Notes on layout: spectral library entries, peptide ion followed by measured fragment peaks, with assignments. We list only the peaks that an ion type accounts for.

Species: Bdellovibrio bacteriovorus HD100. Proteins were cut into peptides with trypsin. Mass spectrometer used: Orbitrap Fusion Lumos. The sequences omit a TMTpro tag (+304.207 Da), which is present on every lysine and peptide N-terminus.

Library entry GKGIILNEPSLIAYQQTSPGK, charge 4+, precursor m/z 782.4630
136.076, 13 = immonium Y / 257.124, 4 = internal QQ / 280.165, 5 = internal PSL-H2O / 292.129, 8 = internal YQ / 298.176, 4 = internal PSL
303.200, 27 = y3++ / 305.214, 9 = whole tag / 323.135, 4 = internal NEP-H2O / 341.145, 3 = internal NEP / 411.260, 4 = internal PSLI
451.319, 23 = y1 / 482.824, 13 = b4++ / 508.340, 19 = y2 / 539.369, 30 = b5++ / 595.908, 32 = b6++
605.393, 100 = y3 / 652.930, 30 = b7++ / 692.425, 32 = y4 / 717.451, 93 = b8++ / 765.976, 10 = b9++
793.474, 22 = y5 / 800.488, 38 = b10-H2O++ / 809.493, 45 = b10++ / 857.031, 31 = b11-H2O++ / 866.035, 45 = b11++
922.580, 26 = b12++ / 958.097, 29 = b13++ / 1190.808, 4 = b6 / 1433.901, 6 = b8
Confidence: firm, 99%

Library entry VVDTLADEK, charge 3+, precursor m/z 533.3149
305.214, 30 = whole tag / 376.286, 11 = a1 / 404.283, 56 = b1 / 451.320, 76 = y1 / 503.350, 27 = b2
562.352, 16 = y2-H2O / 580.362, 34 = y2 / 618.377, 84 = b3 / 677.376, 7 = y3-H2O / 691.435, 9 = a4
695.390, 48 = y3 / 701.415, 44 = b4-H2O / 719.426, 100 = b4 / 766.428, 29 = y4 / 804.517, 7 = a5
832.509, 11 = b5
Confidence: firm, 99%

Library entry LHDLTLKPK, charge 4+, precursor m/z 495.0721
110.071, 19 = immonium H / 253.093, 4 = internal HD / 274.690, 8 = y2++ / 278.182, 28 = b2++ / 305.214, 30 = whole tag
335.695, 100 = b3++ / 390.302, 8 = a1 / 392.237, 13 = b4++ / 418.298, 50 = b1 / 433.756, 34 = b5-H2O++
442.761, 10 = b5++ / 451.319, 24 = y1 / 490.841, 15 = y3++ / 530.361, 4 = y2-H2O / 546.393, 5 = internal LK
547.381, 11 = y4++ / 548.372, 65 = y2 / 555.356, 6 = b2 / 597.906, 15 = y5++ / 647.440, 9 = internal TLK
654.448, 9 = y6++ / 670.383, 14 = b3 / 711.959, 4 = y7++ / 715.452, 3 = b7++ / 760.524, 2 = internal LTLK
783.468, 2 = b4 / 866.506, 1 = b5-H2O / 884.514, 2 = b5
Confidence: firm, 99%